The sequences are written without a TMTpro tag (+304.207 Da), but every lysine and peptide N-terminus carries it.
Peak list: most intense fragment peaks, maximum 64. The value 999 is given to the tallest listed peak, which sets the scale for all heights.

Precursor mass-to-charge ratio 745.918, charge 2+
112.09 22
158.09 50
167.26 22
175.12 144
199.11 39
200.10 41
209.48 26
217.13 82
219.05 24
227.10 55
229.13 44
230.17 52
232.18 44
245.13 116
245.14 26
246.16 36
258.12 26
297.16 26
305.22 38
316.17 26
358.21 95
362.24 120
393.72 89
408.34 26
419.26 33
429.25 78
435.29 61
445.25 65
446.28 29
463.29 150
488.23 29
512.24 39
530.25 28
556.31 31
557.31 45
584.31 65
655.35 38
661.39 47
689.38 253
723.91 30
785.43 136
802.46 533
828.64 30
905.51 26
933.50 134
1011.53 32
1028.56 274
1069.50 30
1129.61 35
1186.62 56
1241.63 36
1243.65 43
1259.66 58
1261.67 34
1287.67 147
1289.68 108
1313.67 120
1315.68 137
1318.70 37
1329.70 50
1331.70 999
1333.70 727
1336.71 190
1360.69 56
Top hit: GTPEPFLAQAR
Posterior probability: 0.99
Also possible: none
Mods: only the fixed ones
Elemental formula: C61[13C]7H108N16[15N]2O19
Bond coverage: 7 of 10
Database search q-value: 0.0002
From protein: Rho GTPase-activating protein 39 (Arhgap39, P59281)
Residues: 541-551
Ions assigned: R-NH3 immonium (112.09), y1-NH3 (158.09), y1 (175.12), y2-NH3 (229.13), y2 (246.16), tag ion (305.22), int PFL (358.21), b1 (362.24), int PFLA (429.25), a2 (435.29), y4 (445.25), b2 (463.29), int PFLAQ (557.31), int PEPFL (584.31), int PEPFLA (655.35), a4 (661.39), b4 (689.38), y7-NH3 (785.43), y7 (802.46), a6 (905.51), b6 (933.50), y9-NH3 (1011.53), y9 (1028.56), y10 (1129.61)

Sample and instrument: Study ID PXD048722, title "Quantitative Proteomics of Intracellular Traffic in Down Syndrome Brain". The material is from Mus musculus. Conditions of this sample: strain: Ts65Dn x B6C3F1 offspring; material: cerebral cortex synaptic fraction; extract: Triton-insoluble synaptic fraction. The digesting enzyme was trypsin. The measurements were made on Orbitrap Fusion.